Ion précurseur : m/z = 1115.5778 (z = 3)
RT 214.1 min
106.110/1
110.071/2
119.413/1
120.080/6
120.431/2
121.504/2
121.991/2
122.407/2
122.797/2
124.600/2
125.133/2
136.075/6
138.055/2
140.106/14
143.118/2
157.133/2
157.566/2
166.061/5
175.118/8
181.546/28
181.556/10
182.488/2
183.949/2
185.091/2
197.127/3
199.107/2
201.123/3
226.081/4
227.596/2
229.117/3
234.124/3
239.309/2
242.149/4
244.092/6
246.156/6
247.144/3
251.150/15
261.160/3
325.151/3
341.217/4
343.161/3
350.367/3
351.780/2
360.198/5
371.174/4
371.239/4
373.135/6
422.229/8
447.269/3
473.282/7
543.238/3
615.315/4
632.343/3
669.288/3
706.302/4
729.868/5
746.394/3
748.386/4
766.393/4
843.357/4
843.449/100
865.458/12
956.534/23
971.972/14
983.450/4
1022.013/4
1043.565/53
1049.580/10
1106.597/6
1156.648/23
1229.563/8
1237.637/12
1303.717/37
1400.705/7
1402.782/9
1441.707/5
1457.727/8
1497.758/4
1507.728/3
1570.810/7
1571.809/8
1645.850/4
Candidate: IHPVSTMVK[Propionyl]GMYGIENEVFLSLPC[Carbamidomethyl]ILNAR
Chance of being right: 0.90
Close rivals: nothing close
PTMs: propionylation on K9 and carbamidomethylation on C24 | Calculated monoisotopic mass: 3343.7131 Da | Bond coverage: 21 of 28 | Taxon: Homo sapiens | Measured neutral mass: 3343.712 Da | Order not fixed by the main ion series: I1-H2, P3-V4, S5-M7, E15-E17, C24-I25
Fragment annotation: 843.449 y7; 1043.565 y9; 1303.717 y11; 956.534 y8; 1156.648 y10; 251.150 b2; 971.972 b17(2+); 1237.637 b11; 865.458 b8; 1049.580 b9; 1402.782 y12; 422.229 y7(2+); 1457.727 b13; 175.118 y1; 1571.809 b14 iso1; 1400.705 b12; 473.282 y4; 1570.810 b14; 244.092 internal EN; 136.075 imm Y; 120.080 imm F; 1106.597 b10; 246.156 y2; 373.135 internal ENE; 360.198 y3; 371.174 internal LPC[Carbamidomethyl]; 341.217 internal VK[Propionyl]G; 242.149 internal K[Propionyl]G; 766.393 b7; 615.315 internal PVSTMV; 226.081 internal EN-18; 748.386 b7-18; 447.269 b4; 746.394 y6; 343.161 internal NEV; 325.151 internal NEV-18; 247.144 internal VF; 197.127 internal PV; 201.123 internal LS; 229.117 internal EV; 261.160 internal FL; 110.071 imm H

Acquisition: Organisms in this study: Escherichia coli and Homo sapiens. Experimental condition: strain: A549; material: cells; treatment: no fixation; dose: 1 mM labeling reagent; time: 30 min labeling; medium: Ham's F-12K with 10% FBS. Digestion was done with trypsin. Recorded with HCD fragmentation (instrument: Orbitrap Eclipse).